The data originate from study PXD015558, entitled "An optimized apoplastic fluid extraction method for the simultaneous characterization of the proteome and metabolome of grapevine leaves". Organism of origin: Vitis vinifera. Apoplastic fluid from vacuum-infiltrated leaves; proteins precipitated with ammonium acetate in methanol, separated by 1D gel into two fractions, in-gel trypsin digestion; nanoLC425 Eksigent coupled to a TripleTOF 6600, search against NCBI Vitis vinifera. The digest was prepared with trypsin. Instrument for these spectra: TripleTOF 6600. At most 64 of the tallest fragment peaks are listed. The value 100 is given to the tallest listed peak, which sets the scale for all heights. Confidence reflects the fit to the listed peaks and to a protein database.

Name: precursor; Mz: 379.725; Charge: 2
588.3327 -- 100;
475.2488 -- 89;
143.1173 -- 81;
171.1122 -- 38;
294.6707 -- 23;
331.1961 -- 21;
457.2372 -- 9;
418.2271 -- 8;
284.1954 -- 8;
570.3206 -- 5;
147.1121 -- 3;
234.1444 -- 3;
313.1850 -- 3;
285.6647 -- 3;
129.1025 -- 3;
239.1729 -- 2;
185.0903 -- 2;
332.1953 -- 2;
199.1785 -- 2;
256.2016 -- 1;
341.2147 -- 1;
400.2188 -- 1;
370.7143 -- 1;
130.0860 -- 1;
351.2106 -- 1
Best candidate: GLIGSPSK
Confidence: near certain
Calculated monoisotopic mass: 757.4334 Da
Share of listed intensity explained: 99%
Stretches of unproven order: none
Peak assignments: y(1)-H2O+ (129.1025); y(1)-NH3+ (130.0860); a(2)+ (143.1173); y(1)+ (147.1121); b(2)+ (171.1122); internal SP (185.0903); y(2)+ (234.1444); a(3)+ (256.2016); b(3)+ (284.1954); y(6)-H2O++ (285.6647); y(6)++ (294.6707); y(3)-H2O+ (313.1850); y(3)+ (331.1961); y(3)+ isotope (332.1953); b(4)+ (341.2147); y(7)++ (351.2106); precursor-H2O++ (370.7143); y(4)-H2O+ (400.2188); y(4)+ (418.2271); y(5)-H2O+ (457.2372); y(5)+ (475.2488); y(6)-H2O+ (570.3206); y(6)+ (588.3327)